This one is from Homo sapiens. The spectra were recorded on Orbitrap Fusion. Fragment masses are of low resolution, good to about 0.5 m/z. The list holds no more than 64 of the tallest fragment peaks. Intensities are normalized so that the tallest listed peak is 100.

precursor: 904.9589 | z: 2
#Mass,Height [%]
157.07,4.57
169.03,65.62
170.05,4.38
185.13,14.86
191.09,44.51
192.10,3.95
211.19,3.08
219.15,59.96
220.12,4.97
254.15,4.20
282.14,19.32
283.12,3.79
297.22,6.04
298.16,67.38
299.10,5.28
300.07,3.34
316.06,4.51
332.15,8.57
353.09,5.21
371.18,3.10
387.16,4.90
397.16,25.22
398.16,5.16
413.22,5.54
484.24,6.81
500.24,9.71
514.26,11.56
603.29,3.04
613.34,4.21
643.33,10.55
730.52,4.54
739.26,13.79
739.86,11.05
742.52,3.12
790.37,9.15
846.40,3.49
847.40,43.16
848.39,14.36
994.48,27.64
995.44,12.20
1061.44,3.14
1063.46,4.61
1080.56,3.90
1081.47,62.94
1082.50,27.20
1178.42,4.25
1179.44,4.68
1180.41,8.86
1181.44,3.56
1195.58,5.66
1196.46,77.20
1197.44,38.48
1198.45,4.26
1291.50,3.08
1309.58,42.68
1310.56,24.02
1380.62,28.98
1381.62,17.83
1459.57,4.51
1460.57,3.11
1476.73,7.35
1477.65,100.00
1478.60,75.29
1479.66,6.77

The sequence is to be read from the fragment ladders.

The precursor, m/z 904.9589 with charge state 2+, has neutral mass 1807.903 Da.

For the y series, read from the C-terminus and start from water plus a proton (19.018):
y? 185.13: +166.11 = residues not identified by this step
y? 298.16: +113.03 = L/I
y? 413.22: +115.06 = D
y? 514.26: +101.04 = T
y? 643.33: +129.07 = E
y? 790.37: +147.04 = F
y? 847.40: +57.03 = G
y? 994.48: +147.08 = F
y? 1081.47: +86.99 = S
y? 1196.46: +114.99 = D
y? 1309.58: +113.12 = L/I
y? 1380.62: +71.04 = A
y? 1477.65: +97.03 = P
Final y -> MH+: 331.26 = residues not identified by this step

Series: b; read from: N-terminus; start: a proton (1.007):
b2 219.15: +218.14 = a gap that fits A + F, or A + M(+15.99), or M + S (order open)
b3 332.15: +113.00 = L/I
b5 500.24: +168.09 = a gap that fits A + P (order open)
b6 613.34: +113.10 = L/I

The steps fix <218.14>LPALDSFGFETDL<166.11>, where a mass stands for residues that they leave open. L stands for leucine or isoleucine, which have the same mass.

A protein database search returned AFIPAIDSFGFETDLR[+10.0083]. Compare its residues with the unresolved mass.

218.14 = AF (calculated 218.106)
166.11 = R[+10.0083] (calculated 166.109)
Its calculated mass is 1807.902 Da, and the precursor gives 1807.903.

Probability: 0.99
Assigned peaks: 185.13 = y1, 191.09 = a2, 219.15 = b2, 298.16 = y2, 332.15 = b3, 413.22 = y3, 500.24 = b5, 514.26 = y4, 613.34 = b6, 643.33 = y5, 739.26 = y13++, 790.37 = y6, 847.40 = y7, 848.39 = y7 13C, 994.48 = y8, 995.44 = y8 13C, 1063.46 = y9-H2O, 1081.47 = y9, 1082.50 = y9 13C, 1178.42 = y10-H2O, 1179.44 = y10-NH3, 1196.46 = y10, 1197.44 = y10 13C, 1291.50 = y11-H2O, 1309.58 = y11, 1310.56 = y11 13C, 1380.62 = y12, 1381.62 = y12 13C, 1477.65 = y13, 1478.60 = y13 13C